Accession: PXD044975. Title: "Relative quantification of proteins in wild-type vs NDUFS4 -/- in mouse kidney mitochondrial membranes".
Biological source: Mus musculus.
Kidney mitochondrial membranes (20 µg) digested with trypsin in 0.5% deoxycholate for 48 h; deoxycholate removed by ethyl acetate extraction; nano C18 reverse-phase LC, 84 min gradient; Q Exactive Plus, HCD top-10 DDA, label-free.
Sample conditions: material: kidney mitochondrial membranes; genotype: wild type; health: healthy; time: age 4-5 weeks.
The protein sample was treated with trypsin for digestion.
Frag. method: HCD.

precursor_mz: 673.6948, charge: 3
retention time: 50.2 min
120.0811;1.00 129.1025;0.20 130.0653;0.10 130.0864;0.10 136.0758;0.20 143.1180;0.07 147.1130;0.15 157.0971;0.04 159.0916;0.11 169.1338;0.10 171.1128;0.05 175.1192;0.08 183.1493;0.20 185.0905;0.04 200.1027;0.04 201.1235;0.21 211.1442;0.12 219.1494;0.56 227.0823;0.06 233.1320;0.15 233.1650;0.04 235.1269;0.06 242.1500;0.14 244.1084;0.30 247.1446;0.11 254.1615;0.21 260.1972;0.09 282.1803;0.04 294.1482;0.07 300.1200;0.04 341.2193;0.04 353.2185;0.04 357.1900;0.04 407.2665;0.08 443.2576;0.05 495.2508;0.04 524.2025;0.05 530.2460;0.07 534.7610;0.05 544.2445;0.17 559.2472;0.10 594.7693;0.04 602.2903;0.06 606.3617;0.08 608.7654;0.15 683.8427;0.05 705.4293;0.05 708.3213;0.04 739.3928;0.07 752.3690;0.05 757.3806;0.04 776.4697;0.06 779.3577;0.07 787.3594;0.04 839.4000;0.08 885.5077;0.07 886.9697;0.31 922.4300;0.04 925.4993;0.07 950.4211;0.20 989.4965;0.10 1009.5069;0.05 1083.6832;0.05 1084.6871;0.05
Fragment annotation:
147.1130	y_1
260.1972	y_2
407.2665	y_3
606.3617	y_5
705.4293	y_6
353.2185	y_6²⁺
776.4697	y_7
886.9697	y_15²⁺
247.1446	b_2
129.1025	y_1-H2O
130.0864	y_1-NH3
219.1494	a_2
242.1500	internal AVA
739.3928	internal PRPPYQ
120.0811	imm. F
136.0758	imm. Y
Leading candidate: VFPRPPYQEEAVAQFLK, probability 90%
Chemical formula: C96H143N23O25; Matched intensity: 45%; Backbone bonds with an ion: 7 of 16; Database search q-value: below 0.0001; Neutral mass: 2018.063 Da; Termini: one end was not made by the enzyme; Order not fixed by the main ion series: V1-F2, P3-E10, A13-Q14